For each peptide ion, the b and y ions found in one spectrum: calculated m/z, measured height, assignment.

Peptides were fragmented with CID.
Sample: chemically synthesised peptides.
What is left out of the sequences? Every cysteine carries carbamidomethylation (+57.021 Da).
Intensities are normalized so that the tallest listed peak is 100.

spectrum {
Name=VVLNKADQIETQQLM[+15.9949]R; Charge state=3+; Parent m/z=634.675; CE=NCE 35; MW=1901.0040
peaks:
[199.144,12] = b2
[312.228,7] = b3
[313.205,2] = b6^2
[322.154,12] = y2
[346.181,1] = y5^2
[370.719,4] = b7^2
[396.705,13] = y6^2
[426.271,2] = b4
[434.748,3] = b8^2
[435.238,19] = y3
[461.227,9] = y7^2
[491.290,10] = b9^2
[517.769,13] = y8^2
[554.366,13] = b5
[555.811,18] = b10^2
[563.297,36] = y4
[581.798,7] = y9^2
[606.335,18] = b11^2
[625.403,13] = b6
[670.364,10] = b12^2
[674.830,21] = y11^2
[691.356,13] = y5
[734.394,18] = b13^2
[738.877,3] = y12^2
[740.430,5] = b7
[790.936,13] = b14^2
[792.403,24] = y6
[795.899,24] = y13^2
[852.441,100] = y14^2
[864.453,15] = b15^2
[868.489,10] = b8
[901.975,7] = y15^2
[921.446,15] = y7
[981.573,8] = b9
[1034.530,3] = y8
[1110.615,5] = b10
[1211.663,1] = b11
}

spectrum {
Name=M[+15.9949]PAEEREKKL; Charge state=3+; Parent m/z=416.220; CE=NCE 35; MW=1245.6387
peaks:
[245.095,8] = b2
[260.197,8] = y2
[337.221,8] = y5^2
[365.663,4] = b6^2
[388.292,4] = y3
[401.743,73] = y6^2
[430.184,4] = b7^2
[445.175,19] = b4
[466.264,15] = y7^2
[494.232,8] = b8^2
[501.783,46] = y8^2
[550.309,100] = y9^2
[558.279,12] = b9^2
}

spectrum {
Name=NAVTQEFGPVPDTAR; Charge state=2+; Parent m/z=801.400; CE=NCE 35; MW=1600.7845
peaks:
[285.156,5] = b3
[347.204,6] = y3
[386.203,2] = b4
[462.231,1] = y4
[514.262,2] = b5
[559.283,100] = y5
[608.801,2] = y11^2
[643.305,12] = b6
[658.352,1] = y6
[659.325,8] = y12^2
[708.859,8] = y13^2
[755.405,33] = y7
[790.373,18] = b7
[812.426,54] = y8
[847.394,9] = b8
[959.495,30] = y9
[1043.516,52] = b10
[1088.537,14] = y10
[1216.596,7] = y11
[1255.595,6] = b12
[1317.643,24] = y12
[1356.643,2] = b13
[1416.712,2] = y13
[1427.680,4] = b14
}

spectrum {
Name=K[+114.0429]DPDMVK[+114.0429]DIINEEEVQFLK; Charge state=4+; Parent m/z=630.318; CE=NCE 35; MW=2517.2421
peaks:
[228.116,7] = b3^2
[260.197,10] = y2
[268.166,3] = y4^2
[285.630,2] = b4^2
[317.700,12] = y5^2
[348.171,2] = b7^3
[351.150,4] = b5^2
[358.172,14] = b2
[382.221,4] = y6^2
[386.513,5] = b8^3
[400.684,44] = b6^2
[407.265,38] = y3
[424.208,2] = b9^3
[446.742,8] = y7^2
[455.225,6] = b3
[461.903,3] = b10^3
[499.917,6] = b11^3
[511.264,9] = y8^2
[521.753,30] = b7^2
[535.324,61] = y4
[542.931,33] = b12^3
[568.285,36] = y9^2
[570.252,21] = b4
[573.637,11] = y13^3
[579.266,14] = b8^2
[585.945,16] = b13^3
[606.660,9] = y14^3
[634.392,13] = y5
[635.808,26] = b9^2
[650.340,6] = y15^3
[661.982,20] = b15^3
[681.369,5] = y11^2
[688.682,5] = y16^3
[692.350,100] = b10^2
[701.292,46] = b5
[704.669,14] = b16^3
[721.033,13] = y17^3
[738.883,11] = y12^2
[749.372,58] = b11^2
[753.691,84] = b17^3
[759.375,4] = y18^3
[763.435,82] = y6
[791.386,74] = b18^3
[800.361,23] = b6
[813.893,39] = b12^2
[859.952,43] = y13^2
[878.415,39] = b13^2
[892.477,23] = y7
[909.486,13] = y14^2
[942.936,47] = b14^2
[975.006,4] = y15^2
[992.470,9] = b15^2
[1021.520,7] = y8
[1032.520,2] = y16^2
[1042.499,2] = b7
[1056.499,7] = b16^2
[1130.034,21] = b17^2
[1135.563,4] = y9
}

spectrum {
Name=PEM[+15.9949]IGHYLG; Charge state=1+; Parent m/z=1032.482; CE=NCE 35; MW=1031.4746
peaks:
[374.138,2] = b3
[487.222,2] = b4
[489.246,5] = y4
[544.244,1] = b5
[546.267,6] = y5
[659.351,6] = y6
[681.302,32] = b6
[806.387,12] = y7
[844.366,91] = b7
[935.429,2] = y8
[957.450,100] = b8
}

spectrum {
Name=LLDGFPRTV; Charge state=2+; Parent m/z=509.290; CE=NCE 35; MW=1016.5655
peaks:
[227.175,27] = b2
[342.202,13] = b3
[375.235,3] = y3
[396.206,1] = y7^2
[399.224,4] = b4
[450.751,4] = b8^2
[452.748,5] = y8^2
[472.288,83] = y4
[546.292,29] = b5
[619.356,8] = y5
[643.345,1] = b6
[676.378,21] = y6
[791.405,100] = y7
[799.446,1] = b7
[904.489,3] = y8
}

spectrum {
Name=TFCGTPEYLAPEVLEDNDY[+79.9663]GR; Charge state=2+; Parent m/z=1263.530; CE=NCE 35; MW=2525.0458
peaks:
[475.170,5] = y3
[567.223,1] = b5
[704.240,8] = y5
[793.319,2] = b7
[819.267,9] = y6
[931.896,2] = y15^2
[948.310,5] = y7
[956.382,4] = b8
[980.422,11] = y16^2
[1059.457,2] = y18^2
[1061.394,17] = y8
[1069.466,11] = b9
[1139.472,3] = y19^2
[1140.503,20] = b10
[1160.462,12] = y9
[1213.006,3] = y20^2
[1237.556,1] = b11
[1289.505,4] = y10
[1366.598,1] = b12
[1386.557,100] = y11
[1457.594,47] = y12
[1465.667,5] = b13
[1570.678,13] = y13
[1578.751,3] = b14
[1707.793,2] = b15
[1733.742,6] = y14
[1959.837,15] = y16
}

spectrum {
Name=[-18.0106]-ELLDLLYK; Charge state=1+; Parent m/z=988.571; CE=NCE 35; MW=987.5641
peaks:
[310.176,5] = y2
[338.207,4] = b3
[423.260,8] = y3
[453.234,13] = b4
[536.344,100] = y4
[566.318,28] = b5
[651.371,28] = y5
[679.403,14] = b6
[764.455,5] = y6
[842.466,2] = b7
}

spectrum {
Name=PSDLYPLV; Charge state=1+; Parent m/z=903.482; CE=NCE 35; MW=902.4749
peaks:
[300.119,20] = b3
[328.223,10] = y3
[413.203,13] = b4
[491.286,11] = y4
[576.266,100] = b5
[673.319,4] = b6
[786.403,24] = b7
}

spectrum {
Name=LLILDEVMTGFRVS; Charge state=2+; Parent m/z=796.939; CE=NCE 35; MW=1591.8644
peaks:
[227.175,2] = b2
[340.259,5] = b3
[361.219,16] = y3
[453.344,3] = b4
[508.288,8] = y4
[565.309,21] = y5
[568.370,5] = b5
[570.771,3] = y10^2
[627.313,2] = y11^2
[666.357,22] = y6
[683.855,11] = y12^2
[694.884,100] = b12^2
[697.413,5] = b6
[740.397,10] = y13^2
[744.418,78] = b13^2
[896.466,6] = y8
[927.522,16] = b8
[1025.508,5] = y9
[1028.570,14] = b9
[1085.591,5] = b10
[1140.535,9] = y10
[1232.660,22] = b11
[1253.620,6] = y11
[1366.703,3] = y12
[1388.761,16] = b12
}

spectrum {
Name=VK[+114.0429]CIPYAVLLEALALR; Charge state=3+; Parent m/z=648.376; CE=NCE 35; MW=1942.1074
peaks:
[288.203,33] = y2
[342.214,3] = b2
[359.240,55] = y3
[393.248,2] = y7^2
[449.790,3] = y8^2
[472.324,37] = y4
[473.744,11] = b7^2
[499.324,2] = y9^2
[502.244,1] = b3
[523.279,22] = b8^2
[534.842,3] = y10^2
[543.361,26] = y5
[579.821,38] = b9^2
[615.328,11] = b4
[616.374,6] = y11^2
[636.363,32] = b10^2
[664.900,2] = y12^2
[672.404,36] = y6
[700.884,22] = b11^2
[721.443,1] = y13^2
[736.403,55] = b12^2
[785.488,23] = y7
[792.945,88] = b13^2
[801.458,3] = y14^2
[828.463,100] = b14^2
[875.444,2] = b6
[885.005,22] = b15^2
[898.572,7] = y8
[946.482,6] = b7
[1045.550,7] = b8
[1158.634,3] = b9
}

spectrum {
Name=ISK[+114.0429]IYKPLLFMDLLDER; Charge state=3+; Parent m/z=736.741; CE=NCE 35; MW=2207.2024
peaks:
[304.162,59] = y2
[360.208,2] = b5^2
[419.188,38] = y3
[424.255,2] = b6^2
[443.261,23] = b3
[446.216,6] = y7^2
[472.782,2] = b7^2
[519.750,15] = y8^2
[529.324,13] = b8^2
[532.273,51] = y4
[556.345,28] = b4
[576.292,3] = y9^2
[585.866,24] = b9^2
[632.834,1] = y10^2
[645.357,49] = y5
[659.400,44] = b10^2
[681.360,34] = y11^2
[719.409,32] = b5
[724.920,20] = b11^2
[745.408,22] = y12^2
[760.384,100] = y6
[782.434,25] = b12^2
[826.939,34] = y13^2
[838.976,37] = b13^2
[847.504,17] = b6
[883.482,91] = y14^2
[891.424,79] = y7
[895.518,21] = b14^2
[944.556,9] = b7
[953.031,24] = b15^2
[1004.550,10] = y15^2
[1017.553,3] = b16^2
[1038.492,65] = y8
[1048.066,19] = y16^2
[1057.641,16] = b8
[1151.577,14] = y9
[1170.724,24] = b9
[1264.661,2] = y10
[1317.793,7] = b10
[1361.713,14] = y11
[1448.833,1] = b11
}

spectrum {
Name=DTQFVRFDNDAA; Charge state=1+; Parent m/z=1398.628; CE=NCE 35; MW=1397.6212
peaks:
[492.209,1] = b4
[747.378,3] = b6
[894.447,12] = b7
[1009.474,45] = b8
[1054.495,3] = y9
[1123.517,21] = b9
[1238.544,100] = b10
[1283.601,64] = y11
[1309.581,3] = b11
}